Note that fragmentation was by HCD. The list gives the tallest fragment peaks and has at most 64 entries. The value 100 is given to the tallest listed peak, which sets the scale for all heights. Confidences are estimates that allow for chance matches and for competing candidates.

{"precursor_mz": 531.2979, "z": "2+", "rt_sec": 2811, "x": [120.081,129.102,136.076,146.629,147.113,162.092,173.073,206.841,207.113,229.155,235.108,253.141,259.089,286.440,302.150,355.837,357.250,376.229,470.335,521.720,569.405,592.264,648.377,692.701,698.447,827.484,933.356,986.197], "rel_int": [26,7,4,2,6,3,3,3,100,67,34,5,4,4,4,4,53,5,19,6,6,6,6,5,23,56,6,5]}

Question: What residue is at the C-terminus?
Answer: K, that is, lysine.

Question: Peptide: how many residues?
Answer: It has 9 residues.

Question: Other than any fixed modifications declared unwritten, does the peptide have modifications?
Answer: No modification to report.

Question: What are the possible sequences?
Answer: SFEEVLPLK
Match confidence: 99%

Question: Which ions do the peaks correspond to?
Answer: 120.081 [Imm-F], 129.102 [y1-H2O], 147.113 [y1], 207.113 [a2], 235.108 [b2], 357.250 [y3], 470.335 [y4], 569.405 [y5], 592.264 [b5], 698.447 [y6], 827.484 [y7]

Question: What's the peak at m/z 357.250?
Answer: The annotation at m/z 357.250 is y3, which stands for the last 3 residues (PLK), charge 1+.

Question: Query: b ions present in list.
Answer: b2 and b5.